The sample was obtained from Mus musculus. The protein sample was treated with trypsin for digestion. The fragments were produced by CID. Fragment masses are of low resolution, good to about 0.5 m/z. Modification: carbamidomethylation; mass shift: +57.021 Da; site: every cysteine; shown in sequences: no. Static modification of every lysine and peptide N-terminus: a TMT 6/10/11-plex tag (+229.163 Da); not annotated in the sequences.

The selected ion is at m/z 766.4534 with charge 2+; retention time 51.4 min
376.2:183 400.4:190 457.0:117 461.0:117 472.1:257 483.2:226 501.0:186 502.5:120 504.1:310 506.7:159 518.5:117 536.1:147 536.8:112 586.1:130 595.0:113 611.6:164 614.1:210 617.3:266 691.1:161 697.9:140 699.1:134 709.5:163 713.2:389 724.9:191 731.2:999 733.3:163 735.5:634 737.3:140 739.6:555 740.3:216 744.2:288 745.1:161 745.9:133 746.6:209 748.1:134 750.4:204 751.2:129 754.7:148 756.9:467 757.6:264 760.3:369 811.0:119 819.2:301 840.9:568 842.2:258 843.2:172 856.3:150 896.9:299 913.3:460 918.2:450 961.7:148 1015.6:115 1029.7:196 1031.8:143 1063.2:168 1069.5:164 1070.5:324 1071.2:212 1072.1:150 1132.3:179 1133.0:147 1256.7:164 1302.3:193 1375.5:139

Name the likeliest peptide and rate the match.
GITIVQSSQLTR (very high)

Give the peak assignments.
b3-H2O 483.2; b3 501.0; a4 or y5-H2O 586.1; b4 614.1; y6 691.1; b5 713.2; y7 819.2; y8 918.2; b8 1015.6; y10 1132.3; b10 1256.7

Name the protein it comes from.
F-box only protein 10 (Fbxo10, Q7TQF2), residues 753 to 764.

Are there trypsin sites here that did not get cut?
No.

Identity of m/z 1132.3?
At m/z 1132.3 the ion is y10, which denotes the last 10 residues (TIVQSSQLTR), charge 1+.

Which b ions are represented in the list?
b3, b4, b5, b8 and b10.